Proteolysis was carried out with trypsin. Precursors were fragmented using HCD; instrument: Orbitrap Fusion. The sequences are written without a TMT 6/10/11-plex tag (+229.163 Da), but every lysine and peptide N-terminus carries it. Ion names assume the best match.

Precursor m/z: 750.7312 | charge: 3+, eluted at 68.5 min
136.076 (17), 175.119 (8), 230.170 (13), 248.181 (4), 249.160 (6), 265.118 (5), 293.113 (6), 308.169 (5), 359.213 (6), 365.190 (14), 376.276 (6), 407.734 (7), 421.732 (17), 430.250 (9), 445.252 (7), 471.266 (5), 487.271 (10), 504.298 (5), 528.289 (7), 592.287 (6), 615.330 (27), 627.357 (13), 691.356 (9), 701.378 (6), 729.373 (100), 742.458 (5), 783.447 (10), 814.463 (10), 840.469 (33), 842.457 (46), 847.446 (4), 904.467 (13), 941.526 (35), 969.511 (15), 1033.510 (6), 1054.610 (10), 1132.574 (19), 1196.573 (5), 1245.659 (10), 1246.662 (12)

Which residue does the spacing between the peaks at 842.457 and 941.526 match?
A gap of 99.069 fits valine (V), residue mass 99.068.

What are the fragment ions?
175.119 -> y_1, 445.252 -> y_4, 592.287 -> y_5, 691.356 -> y_6, 847.446 -> y_8, 904.467 -> y_9, 1033.510 -> y_10, 1196.573 -> y_11, 359.213 -> b_1, 430.250 -> b_2, 487.271 -> b_3, 615.330 -> b_4, 729.373 -> b_5, 842.457 -> b_6, 941.526 -> b_7, 1054.610 -> b_8, 528.289 -> y_5-CH4SO, 627.357 -> y_6-CH4SO, 783.447 -> y_8-CH4SO, 840.469 -> y_9-CH4SO, 969.511 -> y_10-CH4SO, 1132.574 -> y_11-CH4SO, 1245.659 -> y_12-CH4SO, 701.378 -> a_5, 814.463 -> a_6, 265.118 -> int. YE-CO, 293.113 -> int. YE, 136.076 -> Imm-Y, 230.170 -> tag ion, 1246.662 -> y_12-CH4SO M+1

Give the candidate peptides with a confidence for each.
EAGQNIVIYEGGVVM[Oxidation]AQAR, 0.99